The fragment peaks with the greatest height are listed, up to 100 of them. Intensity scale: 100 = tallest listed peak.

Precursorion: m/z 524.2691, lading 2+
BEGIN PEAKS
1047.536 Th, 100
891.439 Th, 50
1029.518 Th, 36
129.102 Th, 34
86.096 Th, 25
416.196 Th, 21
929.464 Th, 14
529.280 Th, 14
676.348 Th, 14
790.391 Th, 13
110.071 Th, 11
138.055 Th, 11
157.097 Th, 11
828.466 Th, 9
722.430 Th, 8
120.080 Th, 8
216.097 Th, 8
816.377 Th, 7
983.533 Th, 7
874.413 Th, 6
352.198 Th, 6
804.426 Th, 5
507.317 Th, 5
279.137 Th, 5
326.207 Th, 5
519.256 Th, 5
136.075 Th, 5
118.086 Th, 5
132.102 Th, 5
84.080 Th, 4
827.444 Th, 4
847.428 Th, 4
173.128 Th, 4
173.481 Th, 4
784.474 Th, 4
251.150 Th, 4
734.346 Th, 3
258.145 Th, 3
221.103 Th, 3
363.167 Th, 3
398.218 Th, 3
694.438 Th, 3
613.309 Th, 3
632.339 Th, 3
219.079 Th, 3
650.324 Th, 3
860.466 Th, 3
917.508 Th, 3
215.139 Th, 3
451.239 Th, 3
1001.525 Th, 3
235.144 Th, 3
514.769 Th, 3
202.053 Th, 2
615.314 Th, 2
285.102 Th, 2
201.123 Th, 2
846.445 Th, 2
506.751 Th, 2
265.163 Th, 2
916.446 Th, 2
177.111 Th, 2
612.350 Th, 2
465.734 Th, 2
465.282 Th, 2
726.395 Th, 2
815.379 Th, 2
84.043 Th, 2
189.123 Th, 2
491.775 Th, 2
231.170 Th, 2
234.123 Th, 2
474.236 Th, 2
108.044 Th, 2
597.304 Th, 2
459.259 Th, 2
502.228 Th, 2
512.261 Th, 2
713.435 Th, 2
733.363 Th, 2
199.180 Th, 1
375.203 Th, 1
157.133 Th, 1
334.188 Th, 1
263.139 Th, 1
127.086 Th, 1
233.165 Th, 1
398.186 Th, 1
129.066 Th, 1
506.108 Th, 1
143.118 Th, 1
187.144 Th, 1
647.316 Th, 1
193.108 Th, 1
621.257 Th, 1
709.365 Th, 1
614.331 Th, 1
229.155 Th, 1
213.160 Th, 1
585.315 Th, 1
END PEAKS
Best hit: GVTNFIHM(+15.99)L
Estimated confidence: near certain
Also possible: none
Mods: oxidation on M8
Theoretical neutral mass: 1046.5219 Da
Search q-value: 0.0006
From protein: FAD-dependent oxidoreductase domain-containing protein 2 (FOXRED2, Q8IWF2)
Residues: 234-242
Order not shown by the fragments: G1-V2
Fragment ions: {"imm(L/I)": 86.096, "imm(H)": 110.071, "imm(F)": 120.080, "a2": 129.102, "y1": 132.102, "b2": 157.097, "y2-CH4SO": 215.139, "b3": 258.145, "y2": 279.137, "y3-CH4SO": 352.198, "int(TNF)": 363.167, "int(NFI)": 375.203, "y3-H2O": 398.186, "int(FIH)": 398.218, "y3": 416.196, "y4-CH4SO": 465.282, "b5-NH3": 502.228, "int(NFIH)": 512.261, "b5": 519.256, "y4": 529.280, "y5-CH4SO": 612.350, "b6-H2O": 614.331, "b6-NH3": 615.314, "b6": 632.339, "y5": 676.348, "y6-CH4SO": 726.395, "y6": 790.391, "y7-CH4SO": 827.444, "y7-NH3": 874.413, "y7": 891.439}

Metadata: The material is from Homo sapiens. The sample: run type: fraction series; strain: SK-N-MC expressing HLA-A*02:01; material: cells; health: Ewing sarcoma; treatment: untreated; extract: HLA class I peptides (bb7.2 immunoprecipitation); fraction: 7. A protease was not used on the sample before the peptides were measured. The measurements were made on Orbitrap Fusion.